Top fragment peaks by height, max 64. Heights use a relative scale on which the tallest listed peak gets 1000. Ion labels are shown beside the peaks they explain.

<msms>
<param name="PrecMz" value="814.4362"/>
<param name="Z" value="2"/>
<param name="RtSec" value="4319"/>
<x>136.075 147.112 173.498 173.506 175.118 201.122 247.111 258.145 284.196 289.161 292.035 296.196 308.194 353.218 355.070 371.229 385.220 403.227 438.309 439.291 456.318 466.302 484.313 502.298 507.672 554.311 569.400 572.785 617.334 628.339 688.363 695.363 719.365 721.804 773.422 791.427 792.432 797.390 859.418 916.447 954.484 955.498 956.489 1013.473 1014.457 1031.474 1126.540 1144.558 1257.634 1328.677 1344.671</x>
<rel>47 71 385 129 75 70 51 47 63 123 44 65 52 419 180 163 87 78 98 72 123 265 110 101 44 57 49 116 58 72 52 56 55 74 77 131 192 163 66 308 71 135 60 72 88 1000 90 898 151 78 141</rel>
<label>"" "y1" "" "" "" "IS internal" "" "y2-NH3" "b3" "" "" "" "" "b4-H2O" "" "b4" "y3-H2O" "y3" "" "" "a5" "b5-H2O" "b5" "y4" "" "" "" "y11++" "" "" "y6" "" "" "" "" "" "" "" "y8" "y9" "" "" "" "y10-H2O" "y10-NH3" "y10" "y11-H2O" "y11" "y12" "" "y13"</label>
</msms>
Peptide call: LGISILN(deam)GGNADVQQK
Confidence in the match: 0.99
Runners-up: none
Explained intensity: 63%
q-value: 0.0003
Order not shown by the fragments: L1-I3, G9-N10, A11-D12

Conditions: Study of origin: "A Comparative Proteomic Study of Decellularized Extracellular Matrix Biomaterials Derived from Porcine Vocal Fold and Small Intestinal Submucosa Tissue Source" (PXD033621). The specimen is from Sus scrofa. Sample details: material: vocal fold; treatment: decellularized. enzyme=trypsin. These spectra were measured on Orbitrap Fusion.